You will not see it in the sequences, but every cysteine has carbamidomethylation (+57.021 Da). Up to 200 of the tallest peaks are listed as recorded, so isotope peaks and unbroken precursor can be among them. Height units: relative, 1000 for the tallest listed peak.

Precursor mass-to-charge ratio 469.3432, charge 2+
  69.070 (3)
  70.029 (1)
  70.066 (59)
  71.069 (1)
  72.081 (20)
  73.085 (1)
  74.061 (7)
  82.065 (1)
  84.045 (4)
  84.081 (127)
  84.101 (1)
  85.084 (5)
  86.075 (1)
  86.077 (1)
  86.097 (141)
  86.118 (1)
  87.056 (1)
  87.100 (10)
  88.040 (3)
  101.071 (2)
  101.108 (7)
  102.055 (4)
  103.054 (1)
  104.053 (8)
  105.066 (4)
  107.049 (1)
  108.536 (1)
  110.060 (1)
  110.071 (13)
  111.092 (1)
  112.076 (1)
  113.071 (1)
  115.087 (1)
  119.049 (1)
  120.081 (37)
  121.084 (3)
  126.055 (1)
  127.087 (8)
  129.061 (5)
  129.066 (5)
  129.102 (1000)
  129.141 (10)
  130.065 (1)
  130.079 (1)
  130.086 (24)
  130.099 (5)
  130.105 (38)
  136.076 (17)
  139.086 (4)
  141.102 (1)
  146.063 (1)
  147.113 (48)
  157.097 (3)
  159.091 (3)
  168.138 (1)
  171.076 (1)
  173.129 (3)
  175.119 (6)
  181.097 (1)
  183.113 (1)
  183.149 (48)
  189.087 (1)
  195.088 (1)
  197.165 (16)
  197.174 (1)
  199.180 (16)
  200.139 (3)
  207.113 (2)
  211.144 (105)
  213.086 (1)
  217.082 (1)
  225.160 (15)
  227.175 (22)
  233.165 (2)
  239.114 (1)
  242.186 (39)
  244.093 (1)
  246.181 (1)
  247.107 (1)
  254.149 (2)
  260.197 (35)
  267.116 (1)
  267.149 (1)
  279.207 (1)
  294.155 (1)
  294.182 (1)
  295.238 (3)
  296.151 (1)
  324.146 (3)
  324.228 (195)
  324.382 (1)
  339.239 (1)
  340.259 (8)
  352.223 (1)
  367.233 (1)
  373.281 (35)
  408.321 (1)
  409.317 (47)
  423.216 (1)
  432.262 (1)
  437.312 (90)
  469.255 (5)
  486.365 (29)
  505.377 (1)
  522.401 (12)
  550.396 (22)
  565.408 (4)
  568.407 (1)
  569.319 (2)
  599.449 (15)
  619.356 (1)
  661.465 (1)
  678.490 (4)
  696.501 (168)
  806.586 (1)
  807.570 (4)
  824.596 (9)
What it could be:
1. LKPLLILK, almost certain, 99%
Modified residues: none
Elemental formula: C47H88N10O9
Error: -1.8 ppm
Cleavages seen: 7 of 7
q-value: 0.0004
Source protein: BRIX domain, putative (PF3D7_0819100, Q8IB26)
Protein's organism: Plasmodium falciparum
Explained peaks: y1+ (147.11); y2+ (260.20); y3+ (373.28); y4+ (486.37); y5+ (599.45); y6+ (696.50); y7+ (824.60); b2+ (242.19); b3+ (339.24); b5+ (565.41); b6+ (678.49); y1-H2O+ (129.10); y1-NH3+ (130.09); y7-NH3+ (807.57); b2-NH3+ (225.16); b6-NH3+ (661.47); internal-PLL (324.23); internal-LLI (340.26); internal-PLLI (437.31); internal-PLLIL (550.40); imm. P (70.07); imm. K-NH3 (84.08); imm. L/I (86.10); imm. K (101.11); imm. P M+1 (71.07); imm. K-NH3 M+1 (85.08); imm. L/I M+1 (87.10)

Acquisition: Sampled organism(s): Plasmodium falciparum 3D7. Sample conditions: strain: 3D7; genotype: PfMed31 HA-tagged; treatment: bait: PfMed31-HA. The protease used was trypsin. These spectra were measured on Q Exactive.